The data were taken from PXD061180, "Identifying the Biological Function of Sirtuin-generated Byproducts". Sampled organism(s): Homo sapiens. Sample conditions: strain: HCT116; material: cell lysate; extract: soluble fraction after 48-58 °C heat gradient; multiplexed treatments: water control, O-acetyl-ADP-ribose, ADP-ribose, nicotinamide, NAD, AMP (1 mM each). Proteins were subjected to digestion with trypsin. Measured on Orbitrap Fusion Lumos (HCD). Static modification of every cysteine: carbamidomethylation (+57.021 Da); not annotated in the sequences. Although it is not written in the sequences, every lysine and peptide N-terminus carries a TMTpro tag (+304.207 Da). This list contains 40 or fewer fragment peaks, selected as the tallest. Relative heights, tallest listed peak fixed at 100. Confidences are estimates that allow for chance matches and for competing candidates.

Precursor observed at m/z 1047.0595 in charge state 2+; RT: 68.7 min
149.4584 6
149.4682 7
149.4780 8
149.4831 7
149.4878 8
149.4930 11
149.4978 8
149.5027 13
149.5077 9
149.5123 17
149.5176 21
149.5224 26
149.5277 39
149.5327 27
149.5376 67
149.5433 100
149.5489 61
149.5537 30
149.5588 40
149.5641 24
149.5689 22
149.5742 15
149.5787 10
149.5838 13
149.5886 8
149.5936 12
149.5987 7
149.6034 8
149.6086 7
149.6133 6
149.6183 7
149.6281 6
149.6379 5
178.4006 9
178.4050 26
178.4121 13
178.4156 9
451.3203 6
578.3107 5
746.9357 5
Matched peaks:
451.3203: y1
578.3107: b3
Assignment: ASDFSLEASVAEMK [low, 60%]